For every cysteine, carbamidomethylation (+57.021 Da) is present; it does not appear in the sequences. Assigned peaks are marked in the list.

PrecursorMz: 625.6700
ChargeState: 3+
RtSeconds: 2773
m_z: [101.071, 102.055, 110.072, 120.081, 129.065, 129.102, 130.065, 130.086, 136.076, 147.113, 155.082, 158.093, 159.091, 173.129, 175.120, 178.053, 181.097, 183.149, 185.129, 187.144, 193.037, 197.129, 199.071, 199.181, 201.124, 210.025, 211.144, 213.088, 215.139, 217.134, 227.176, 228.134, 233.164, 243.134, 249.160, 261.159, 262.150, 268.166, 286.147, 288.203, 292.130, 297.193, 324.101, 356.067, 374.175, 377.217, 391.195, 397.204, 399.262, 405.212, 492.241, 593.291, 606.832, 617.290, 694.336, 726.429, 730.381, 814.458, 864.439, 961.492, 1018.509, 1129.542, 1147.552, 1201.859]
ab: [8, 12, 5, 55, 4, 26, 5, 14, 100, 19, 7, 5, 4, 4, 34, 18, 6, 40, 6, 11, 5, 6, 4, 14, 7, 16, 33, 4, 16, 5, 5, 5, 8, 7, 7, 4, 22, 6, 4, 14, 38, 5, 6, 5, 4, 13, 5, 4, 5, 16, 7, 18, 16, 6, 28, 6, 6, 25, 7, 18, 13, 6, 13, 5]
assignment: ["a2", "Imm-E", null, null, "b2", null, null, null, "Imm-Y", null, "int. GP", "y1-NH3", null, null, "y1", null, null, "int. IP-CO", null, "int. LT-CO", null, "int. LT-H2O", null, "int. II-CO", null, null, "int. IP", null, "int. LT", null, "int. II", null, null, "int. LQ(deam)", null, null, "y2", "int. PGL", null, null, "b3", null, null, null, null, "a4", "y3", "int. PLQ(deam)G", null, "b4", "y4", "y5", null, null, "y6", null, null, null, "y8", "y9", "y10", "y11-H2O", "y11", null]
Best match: AGYIIPLQ(deam)GPGLTTTESR (confidence 70%); or AGYIIPLQGPGLTTTESR isolated at M+1 (confidence 30%)
From protein: Lysosomal alpha-glucosidase (GAA, P10253); Residues: 820-837; Protein's organism: Homo sapiens

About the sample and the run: Taxonomy: Homo sapiens. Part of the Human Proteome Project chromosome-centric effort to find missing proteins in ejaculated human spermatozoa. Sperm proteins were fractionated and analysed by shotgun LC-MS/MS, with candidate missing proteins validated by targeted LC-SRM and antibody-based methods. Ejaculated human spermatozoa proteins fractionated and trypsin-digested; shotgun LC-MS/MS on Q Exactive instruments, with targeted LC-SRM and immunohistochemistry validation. The protease here was trypsin. The data were collected using HCD fragmentation.